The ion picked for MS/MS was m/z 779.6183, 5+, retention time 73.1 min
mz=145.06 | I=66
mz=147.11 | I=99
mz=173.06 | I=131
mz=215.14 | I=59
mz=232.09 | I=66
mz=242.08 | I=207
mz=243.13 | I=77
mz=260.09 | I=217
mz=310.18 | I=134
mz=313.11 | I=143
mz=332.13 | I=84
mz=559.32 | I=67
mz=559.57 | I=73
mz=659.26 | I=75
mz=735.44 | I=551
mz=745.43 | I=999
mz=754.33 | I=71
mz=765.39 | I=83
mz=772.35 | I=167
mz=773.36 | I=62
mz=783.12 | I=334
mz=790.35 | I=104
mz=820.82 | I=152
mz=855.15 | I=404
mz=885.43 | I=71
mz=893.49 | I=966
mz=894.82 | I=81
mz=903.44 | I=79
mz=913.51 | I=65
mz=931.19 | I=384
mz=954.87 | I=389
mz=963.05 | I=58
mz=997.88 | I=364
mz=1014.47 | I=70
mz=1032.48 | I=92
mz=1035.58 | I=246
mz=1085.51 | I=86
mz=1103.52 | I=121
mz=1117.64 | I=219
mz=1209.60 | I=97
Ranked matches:
1. DGSASGTTLLEALDCILPPTRPTDKPLRLPLQDVYK (prob. 0.90)
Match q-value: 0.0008
Taxon: Mus musculus
Precursor neutral mass: 3893.055 Da
Explained peaks:
145.06,a_2
147.11,y_1
173.06,b_2
215.14,internal-TL
232.09,a_3
242.08,b_3-H2O
243.13,internal-LE
260.09,b_3
310.18,y_2
313.11,b_4-H2O
332.13,internal-LDC
659.26,b_8-H2O
735.44,y_12++
745.43,y_19+++
772.35,b_9-H2O
783.12,y_20+++
790.35,b_9
820.82,y_21+++
855.15,y_22+++
885.43,b_10-H2O
893.49,y_23+++
903.44,b_10
931.19,y_24+++
954.87,y_25+++
997.88,y_26+++
1014.47,b_11-H2O
1032.48,b_11
1035.58,y_27+++
1085.51,b_12-H2O
1103.52,b_12
1117.64,y_19++

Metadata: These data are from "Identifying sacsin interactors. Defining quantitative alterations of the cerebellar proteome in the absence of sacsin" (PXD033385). Species in the dataset: Homo sapiens and Mus musculus. Recorded for this sample: strain: C57BL/6; material: cerebellum; genotype: wild type; extract: whole tissue lysate (8 M urea); method: Orbitrap Exploris 480. Proteins were digested with trypsin. Fragmentation type: HCD.